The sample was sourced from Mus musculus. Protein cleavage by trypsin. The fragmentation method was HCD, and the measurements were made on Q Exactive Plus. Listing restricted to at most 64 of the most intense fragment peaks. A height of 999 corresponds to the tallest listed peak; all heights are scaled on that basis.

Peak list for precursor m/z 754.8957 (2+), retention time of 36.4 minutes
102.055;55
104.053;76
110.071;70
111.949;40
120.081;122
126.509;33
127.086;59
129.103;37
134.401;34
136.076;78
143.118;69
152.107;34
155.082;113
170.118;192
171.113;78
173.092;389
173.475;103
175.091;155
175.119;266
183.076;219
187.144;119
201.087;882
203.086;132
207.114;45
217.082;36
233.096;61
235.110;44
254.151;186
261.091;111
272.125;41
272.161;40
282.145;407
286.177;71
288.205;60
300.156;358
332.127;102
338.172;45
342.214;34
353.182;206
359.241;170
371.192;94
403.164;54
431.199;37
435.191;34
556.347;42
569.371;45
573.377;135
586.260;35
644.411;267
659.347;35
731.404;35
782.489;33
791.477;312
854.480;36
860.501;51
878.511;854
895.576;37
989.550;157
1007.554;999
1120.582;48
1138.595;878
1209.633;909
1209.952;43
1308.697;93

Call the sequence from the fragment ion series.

In neutral form, the 2+ precursor at m/z 754.8957 has a mass of 1507.777 Da.

With water plus a proton (19.018) as the starting point, the y ladder from the C-terminus reads:
y1 175.119: +156.101 = R
y2 288.205: +113.086 = L/I
y3 359.241: +71.036 = A
y 573.377: +214.136 = a gap that could be L/I + T
y 644.411: +71.034 = A
y 791.477: +147.066 = F
y 878.511: +87.034 = S
y 1007.554: +129.043 = E
y 1138.595: +131.041 = M
y 1209.633: +71.038 = A
y 1308.697: +99.064 = V
Remainder from the last y ion to MH+: 200.09 = a gap that could be A + E

b ladder (N-terminus first), start = proton (1.007):
b2 201.087: +200.080 = a gap that could be A + E
b3 300.156: +99.069 = V
b4 371.192: +71.036 = A

The steps fix (200.080 Da)VAMESFA(214.136 Da)ALR, where a mass stands for residues that they leave open. Mass does not tell L from I, so L stands for either.

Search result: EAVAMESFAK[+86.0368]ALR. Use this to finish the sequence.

200.080 = EA (calculated 200.080)
214.136 = K[+86.0368] (calculated 214.132)
Total: 1507.770 Da calculated, 1507.777 Da from the precursor.

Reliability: 0.90
Ion assignments: a1 102.06 | imm(M) 104.05 | imm(F) 120.08 | int. AV-CO 143.12 | int. AV 171.11 | a2 173.09 | int. AM-CO 175.09 | y1 175.12 | b2-H2O 183.08 | b2 201.09 | int. AM 203.09 | int. SF-CO 207.11 | int. ES 217.08 | int. ME-CO 233.10 | int. SF 235.11 | int. ME 261.09 | a3 272.16 | b3-H2O 282.15 | int. AK[+86.0368] 286.18 | y2 288.21 | b3 300.16 | int. AME 332.13 | y3-NH3 342.21 | b4-H2O 353.18 | y3 359.24 | b4 371.19 | int. VAME 431.20 | int. ESFA 435.19 | y4-NH3 556.35 | y4 573.38 | y5 644.41 | y6 791.48 | y7-H2O 860.50 | y7 878.51 | y8-H2O 989.55 | y8 1007.55 | y9-H2O 1120.58 | y9 1138.60 | y10 1209.63 | y11 1308.70